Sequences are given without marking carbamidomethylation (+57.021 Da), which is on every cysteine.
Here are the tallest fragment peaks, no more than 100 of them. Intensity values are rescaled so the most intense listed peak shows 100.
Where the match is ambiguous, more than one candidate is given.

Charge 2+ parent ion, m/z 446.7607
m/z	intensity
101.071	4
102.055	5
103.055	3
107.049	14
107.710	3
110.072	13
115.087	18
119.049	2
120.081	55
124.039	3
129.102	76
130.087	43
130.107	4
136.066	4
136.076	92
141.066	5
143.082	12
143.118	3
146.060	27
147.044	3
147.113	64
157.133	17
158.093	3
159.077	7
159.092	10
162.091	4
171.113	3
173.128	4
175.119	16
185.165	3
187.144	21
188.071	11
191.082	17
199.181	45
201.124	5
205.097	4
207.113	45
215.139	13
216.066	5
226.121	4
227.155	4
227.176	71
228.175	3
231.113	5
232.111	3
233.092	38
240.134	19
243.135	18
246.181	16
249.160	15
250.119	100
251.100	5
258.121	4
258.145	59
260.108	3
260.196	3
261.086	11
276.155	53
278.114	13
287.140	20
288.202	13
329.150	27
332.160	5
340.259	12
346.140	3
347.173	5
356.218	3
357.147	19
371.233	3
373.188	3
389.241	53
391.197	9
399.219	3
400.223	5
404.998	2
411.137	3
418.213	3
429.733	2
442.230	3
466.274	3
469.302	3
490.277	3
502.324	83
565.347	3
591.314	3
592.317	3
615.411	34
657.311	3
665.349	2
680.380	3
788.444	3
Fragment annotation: 250.119 -> a2, 136.076 -> immonium Y, 502.324 -> y4, 129.102 -> y1-H2O, 227.176 -> internal-IL, 147.113 -> y1, 258.145 -> y2-H2O, 276.155 -> y2, 389.241 -> y3, 199.181 -> internal-IL-CO, 130.087 -> y1-NH3, 615.411 -> y5, 243.135 -> internal-LE, 278.114 -> b2, 215.139 -> internal-LE-CO, 340.259 -> internal-ILL, 261.086 -> b2-NH3, 391.197 -> b3, 102.055 -> immonium E, 130.107 -> y1-H2O M+1, 356.218 -> internal-LLE, 469.302 -> internal-ILLE, 260.108 -> b2-H2O, 373.188 -> b3-H2O, 371.233 -> y3-H2O
Match: NYILLEK, 0.99
Modifications: none; Elemental formula: C42H69N9O12; Bond coverage: 5 of 6; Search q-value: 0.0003; Protein: Isoleucine--tRNA ligase, cytoplasmic (NCU03575, Q1K4T0); Residues: 249-255; Species: Neurospora crassa; Measured neutral mass: 891.507 Da

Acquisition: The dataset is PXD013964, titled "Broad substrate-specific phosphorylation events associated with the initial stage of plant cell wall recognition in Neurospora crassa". Taxon: Neurospora crassa. The proteins had been digested by trypsin. What were the spectra measured on? Q Exactive.